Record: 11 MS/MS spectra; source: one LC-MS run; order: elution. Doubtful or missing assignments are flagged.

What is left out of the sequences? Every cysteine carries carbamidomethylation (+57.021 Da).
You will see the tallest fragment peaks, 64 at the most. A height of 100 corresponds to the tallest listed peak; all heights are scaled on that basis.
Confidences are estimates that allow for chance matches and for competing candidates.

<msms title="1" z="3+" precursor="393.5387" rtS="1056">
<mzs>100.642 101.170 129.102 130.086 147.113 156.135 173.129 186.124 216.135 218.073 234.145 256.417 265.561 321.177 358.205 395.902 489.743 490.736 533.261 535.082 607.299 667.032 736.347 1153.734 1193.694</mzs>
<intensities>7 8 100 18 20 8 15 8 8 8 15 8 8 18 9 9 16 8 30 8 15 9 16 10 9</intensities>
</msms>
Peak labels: y_1 +K = 147.113 | y_2 +S = 234.145 | y_3 +S = 321.177 | y_6 +NTA = 607.299 | y_7 +E = 736.347 | y_10^2+ +GGK = 489.743 | y_11^2+ +S = 533.261 | y_1-H2O = 129.102 | y_1-NH3 = 130.086 | y_2-H2O = 216.135 | a_2 = 173.129 | GK internal = 186.124
Top hit: ISGGKENTASSK, 99%
Mods: none
Chemical formula: C47H83N15O20
Monoisotopic mass: 1177.5939 Da
Source protein: A-kinase anchor protein 9 (AKAP9, Q99996)
Location: 1464-1475
Measured neutral mass: 1177.594 Da

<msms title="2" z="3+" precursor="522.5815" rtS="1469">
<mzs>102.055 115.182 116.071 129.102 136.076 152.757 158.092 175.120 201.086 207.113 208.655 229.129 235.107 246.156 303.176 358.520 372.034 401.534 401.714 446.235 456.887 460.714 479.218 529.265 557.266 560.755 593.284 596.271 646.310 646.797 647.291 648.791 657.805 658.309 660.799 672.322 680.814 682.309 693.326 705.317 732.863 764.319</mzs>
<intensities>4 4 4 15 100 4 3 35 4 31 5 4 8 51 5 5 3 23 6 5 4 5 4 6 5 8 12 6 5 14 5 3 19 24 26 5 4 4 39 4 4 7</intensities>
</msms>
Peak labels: y_1 +R = 175.120 | y_2 +A = 246.156 | y_4 +AE = 446.235 | y_6 +AE = 646.310 | y_7^2+ +R = 401.714 | y_10^3+ +ERD = 401.534 | b_2 +YA = 235.107 | b_6 = 764.319 | b_7^2+ +R = 460.714 | b_9^2+ +AE = 560.755 | b_10^2+ +A = 596.271 | b_11^2+ +E = 660.799 | y_1-NH3 = 158.092 | y_2-NH3 = 229.129 | y_5-H2O = 557.266 | y_10-NH3^2+ = 593.284 | y_11-NH3^2+ = 657.805 | y_12-NH3^2+ = 693.326 | a_2 = 207.113 | AE internal = 201.086 | E immonium = 102.055 | Y immonium = 136.076 | y_11-NH3^2+ iso1 = 658.309
Top hit: YAEERDRAEAEAR, 99%
Mods: none
Chemical formula: C63H100N22O25
Monoisotopic mass: 1564.7230 Da
Measured neutral mass: 1564.723 Da

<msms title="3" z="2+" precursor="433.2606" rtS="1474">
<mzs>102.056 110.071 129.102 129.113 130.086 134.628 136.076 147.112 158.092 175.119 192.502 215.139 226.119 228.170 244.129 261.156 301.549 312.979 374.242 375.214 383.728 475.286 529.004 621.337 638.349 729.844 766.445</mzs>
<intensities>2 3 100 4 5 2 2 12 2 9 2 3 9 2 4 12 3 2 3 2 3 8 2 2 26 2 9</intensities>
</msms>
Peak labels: y_1 +K = 147.112 | y_2 +N = 261.156 | y_3 +L = 374.242 | y_4 +T = 475.286 | y_5 +Y = 638.349 | y_6 +K = 766.445 | y_6^2+ = 383.728 | b_2 +VK = 228.170 | y_1-H2O = 129.102 | y_1-NH3 = 130.086 | y_2-NH3 = 244.129 | y_6-NH3^2+ = 375.214 | Y immonium = 136.076
Top hit: VKYTLNK, 99%
Mods: none
Chemical formula: C40H68N10O11
Monoisotopic mass: 864.5069 Da
Source protein: Apolipoprotein B-100 (APOB, P04114)
Location: 1285-1291
Measured neutral mass: 864.507 Da

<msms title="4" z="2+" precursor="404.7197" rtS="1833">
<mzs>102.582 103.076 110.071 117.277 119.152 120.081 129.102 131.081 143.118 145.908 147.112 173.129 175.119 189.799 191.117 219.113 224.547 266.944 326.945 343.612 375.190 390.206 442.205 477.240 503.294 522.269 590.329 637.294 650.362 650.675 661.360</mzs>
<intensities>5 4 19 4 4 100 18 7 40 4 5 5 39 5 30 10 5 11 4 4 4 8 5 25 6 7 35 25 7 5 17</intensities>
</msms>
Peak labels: y_1 +R = 175.119 | y_3 +SQ = 390.206 | y_4 +S = 477.240 | y_5 +L = 590.329 | y_6 +A = 661.360 | b_2 +FA = 219.113 | a_2 = 191.117 | F immonium = 120.081
Top hit: FALSSQR, 98%
Mods: none
Chemical formula: C35H57N11O11
Monoisotopic mass: 807.4239 Da
Source protein: Cadherin EGF LAG seven-pass G-type receptor 1 (CELSR1, Q9NYQ6)
Location: 733-739
Measured neutral mass: 807.425 Da

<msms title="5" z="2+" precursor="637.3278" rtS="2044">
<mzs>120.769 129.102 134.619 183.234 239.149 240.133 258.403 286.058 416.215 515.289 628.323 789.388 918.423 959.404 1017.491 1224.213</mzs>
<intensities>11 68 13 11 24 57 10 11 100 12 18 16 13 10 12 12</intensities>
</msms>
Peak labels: y_4 = 416.215 | y_7 +MEL = 789.388 | y_8 +E = 918.423 | y_9 +V = 1017.491 | y_1-H2O = 129.102 | b_2-H2O = 239.149 | b_2-NH3 = 240.133 | precursor-H2O^2+ = 628.323
Top hit: QKVEMELPGDK, 90%
Mods: none
Chemical formula: C54H92N14O19S
Monoisotopic mass: 1272.6384 Da
Source protein: Maltase-glucoamylase (MGAM, O43451)
Location: 800-810
Measured neutral mass: 1272.641 Da

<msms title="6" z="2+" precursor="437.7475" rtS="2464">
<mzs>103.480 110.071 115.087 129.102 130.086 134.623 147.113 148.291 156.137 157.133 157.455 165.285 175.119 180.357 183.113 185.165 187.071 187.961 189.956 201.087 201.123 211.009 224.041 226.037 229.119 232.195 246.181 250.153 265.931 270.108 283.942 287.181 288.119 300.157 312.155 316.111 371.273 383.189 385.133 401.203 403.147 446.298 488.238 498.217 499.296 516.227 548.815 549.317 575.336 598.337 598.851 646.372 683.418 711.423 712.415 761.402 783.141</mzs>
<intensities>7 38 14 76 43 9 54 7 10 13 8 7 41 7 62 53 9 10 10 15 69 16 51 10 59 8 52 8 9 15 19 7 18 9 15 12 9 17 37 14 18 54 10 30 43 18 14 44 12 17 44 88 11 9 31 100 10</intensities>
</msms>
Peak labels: y_1 +K = 147.113 | y_2 +V = 246.181 | y_4 +SL = 446.298 | y_5 +E = 575.336 | y_6 +A = 646.372 | y_7 +D = 761.402 | b_2 +LD = 229.119 | b_3 +A = 300.157 | b_5 +ES = 516.227 | y_1-H2O = 129.102 | y_1-NH3 = 130.086 | b_5-H2O = 498.217 | a_2 = 201.123 | a_5 = 488.238 | AES-H2O internal = 270.108 | AES internal = 288.119 | DAE internal = 316.111 | AESL internal = 401.203 | DAES internal = 403.147
Top hit: LDAESLVK, 99%
Mods: none
Chemical formula: C38H67N9O14
Monoisotopic mass: 873.4807 Da
Source protein: Huntingtin (HTT, P42858)
Location: 2894-2901
Measured neutral mass: 873.480 Da

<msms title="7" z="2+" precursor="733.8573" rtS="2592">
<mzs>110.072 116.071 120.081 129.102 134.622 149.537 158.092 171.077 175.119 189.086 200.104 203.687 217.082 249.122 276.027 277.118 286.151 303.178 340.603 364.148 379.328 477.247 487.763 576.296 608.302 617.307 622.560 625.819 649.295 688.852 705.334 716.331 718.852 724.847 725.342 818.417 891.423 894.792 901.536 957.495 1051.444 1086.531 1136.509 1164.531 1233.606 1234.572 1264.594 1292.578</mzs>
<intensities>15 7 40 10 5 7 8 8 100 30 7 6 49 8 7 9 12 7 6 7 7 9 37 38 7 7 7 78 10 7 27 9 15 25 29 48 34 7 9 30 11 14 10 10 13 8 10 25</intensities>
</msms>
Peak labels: y_1 +R = 175.119 | y_2 +Q = 303.178 | y_4 +CL = 576.296 | y_5 +E = 705.334 | y_6 +L = 818.417 | y_7^2+ +R = 487.763 | y_9^2+ +FE = 625.819 | b_2 +SE = 217.082 | b_3 +F = 364.148 | b_5 +ER = 649.295 | b_7 +LE = 891.423 | b_8 +C = 1051.444 | b_9 +L = 1164.531 | b_10 +Q = 1292.578 | y_1-NH3 = 158.092 | y_2-NH3 = 286.151 | y_7-NH3 = 957.495 | y_8-NH3 = 1086.531 | y_9-NH3 = 1233.606 | y_9-NH3^2+ = 617.307 | a_2 = 189.086 | a_10 = 1264.594 | precursor-H2O^2+ = 724.847 | precursor-NH3^2+ = 725.342 | EF-CO internal = 249.122 | EF internal = 277.118 | F immonium = 120.081
Top hit: SEFERLECLQR, 99%
Mods: only the fixed ones
Chemical formula: C61H99N19O21S
Monoisotopic mass: 1465.6984 Da
Source protein: Plectin (PLEC, Q15149)
Location: 523-533
Measured neutral mass: 1465.700 Da

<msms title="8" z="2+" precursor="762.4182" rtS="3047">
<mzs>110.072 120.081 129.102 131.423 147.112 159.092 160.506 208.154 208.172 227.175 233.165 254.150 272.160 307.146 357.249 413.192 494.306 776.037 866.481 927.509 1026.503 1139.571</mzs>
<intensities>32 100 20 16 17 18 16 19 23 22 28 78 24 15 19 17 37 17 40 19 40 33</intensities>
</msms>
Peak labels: y_1 +K = 147.112 | y_4 +PLH = 494.306 | y_8 = 866.481 | y_9 +C = 1026.503 | y_10 +L = 1139.571 | b_3 +ASL = 272.160 | y_1-H2O = 129.102 | b_3-H2O = 254.150 | LL internal = 227.175 | H immonium = 110.072
Top hit: ASLLLCGSDLPLHK, 90%
Mods: only the fixed ones
Chemical formula: C67H114N18O20S
Monoisotopic mass: 1522.8177 Da
Source protein: Nesprin-2 (SYNE2, Q8WXH0)
Location: 1230-1243
Measured neutral mass: 1522.822 Da

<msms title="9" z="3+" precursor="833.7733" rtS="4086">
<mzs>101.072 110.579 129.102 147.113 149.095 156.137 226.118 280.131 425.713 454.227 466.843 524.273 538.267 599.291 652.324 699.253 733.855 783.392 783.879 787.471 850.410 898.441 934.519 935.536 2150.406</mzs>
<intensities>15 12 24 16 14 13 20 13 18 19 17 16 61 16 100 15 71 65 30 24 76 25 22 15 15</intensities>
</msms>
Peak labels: y_1 +K = 147.113 | y_7 = 787.471 | b_7 = 850.410 | b_7^2+ = 425.713 | b_9^2+ +PQ = 538.267 | b_11^2+ +LD = 652.324 | b_12^2+ +Y = 733.855 | b_13^2+ +V = 783.392 | y_1-H2O = 129.102 | b_15-H2O^2+ = 898.441 | PQ internal = 226.118 | PQLD internal = 454.227 | Q immonium = 101.072
Top hit: ADLEQRHPQLDYVFTLAQNLK, 90%
Mods: none
Chemical formula: C112H175N31O34
Monoisotopic mass: 2498.2918 Da
Source protein: Utrophin (UTRN, P46939)
Location: 2274-2294
Measured neutral mass: 2498.298 Da

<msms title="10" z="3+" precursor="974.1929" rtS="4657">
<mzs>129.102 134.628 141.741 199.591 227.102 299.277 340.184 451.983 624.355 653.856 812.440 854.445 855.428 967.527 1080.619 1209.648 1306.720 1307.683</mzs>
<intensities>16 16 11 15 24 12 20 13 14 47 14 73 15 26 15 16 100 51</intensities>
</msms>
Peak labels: y_5 = 624.355 | y_7 +TE = 854.445 | y_8 +I = 967.527 | y_9 +L = 1080.619 | y_10 +E = 1209.648 | y_11 +P = 1306.720 | y_11^2+ = 653.856 | PE internal = 227.102 | PEL internal = 340.184
Top hit: ESSSSLVLKEILQEAPELITEQLAHR, 60%
Measured neutral mass: 2919.557 Da

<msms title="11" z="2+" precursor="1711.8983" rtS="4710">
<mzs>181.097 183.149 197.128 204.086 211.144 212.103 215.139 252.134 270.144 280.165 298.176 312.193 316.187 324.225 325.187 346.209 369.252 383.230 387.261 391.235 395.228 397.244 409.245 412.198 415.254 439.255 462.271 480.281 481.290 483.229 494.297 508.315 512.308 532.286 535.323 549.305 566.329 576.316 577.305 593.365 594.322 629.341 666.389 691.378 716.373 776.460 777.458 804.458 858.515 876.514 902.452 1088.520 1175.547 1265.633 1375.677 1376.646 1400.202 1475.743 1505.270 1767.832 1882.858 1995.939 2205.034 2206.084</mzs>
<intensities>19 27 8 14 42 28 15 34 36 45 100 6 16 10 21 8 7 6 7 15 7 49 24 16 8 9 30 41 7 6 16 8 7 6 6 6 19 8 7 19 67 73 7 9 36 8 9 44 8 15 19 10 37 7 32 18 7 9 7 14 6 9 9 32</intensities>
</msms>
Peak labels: y_3 +QAK = 346.209 | y_4 +W = 532.286 | y_5 +P = 629.341 | y_6 +S = 716.373 | y_7 +W = 902.452 | y_9 +GE = 1088.520 | y_10 +S = 1175.547 | b_2 +IT = 215.139 | b_3 +T = 316.187 | b_4 +V = 415.254 | b_5 +P = 512.308 | b_2-H2O = 197.128 | b_3-H2O = 298.176 | b_4-H2O = 397.244 | b_5-H2O = 494.297 | b_9-H2O = 876.514 | a_4 = 387.261 | PTA-H2O internal = 252.134 | PTA internal = 270.144 | LPT internal = 312.193 | PNI internal = 325.187 | LPTA internal = 383.230 | PLPT internal = 409.245 | PWQ internal = 412.198 | PIID internal = 439.255 | PLPTA internal = 480.281 | PNIPI internal = 535.323 | PTAPNI internal = 594.322
Top hit: ITTVPLPTAPNIPIIDYEVSISGEWSPWQAK, 90%
Mods: none
Chemical formula: C160H244N36O47
Monoisotopic mass: 3421.7810 Da
Source protein: Cytoplasmic dynein 1 heavy chain 1 (DYNC1H1, Q14204)
Location: 2521-2551
Measured neutral mass: 3421.782 Da

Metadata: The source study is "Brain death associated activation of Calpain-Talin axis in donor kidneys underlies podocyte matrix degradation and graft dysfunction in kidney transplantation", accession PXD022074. The sample was sourced from Homo sapiens. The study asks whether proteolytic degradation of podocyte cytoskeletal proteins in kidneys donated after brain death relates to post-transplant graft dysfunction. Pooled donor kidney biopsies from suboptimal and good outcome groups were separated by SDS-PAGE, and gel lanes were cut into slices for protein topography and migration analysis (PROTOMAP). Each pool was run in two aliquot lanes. Sample conditions: run type: fraction series; material: kidney cortex biopsy, pooled; fraction: gel slice 03. Proteins were digested with trypsin. Run on Q Exactive HF.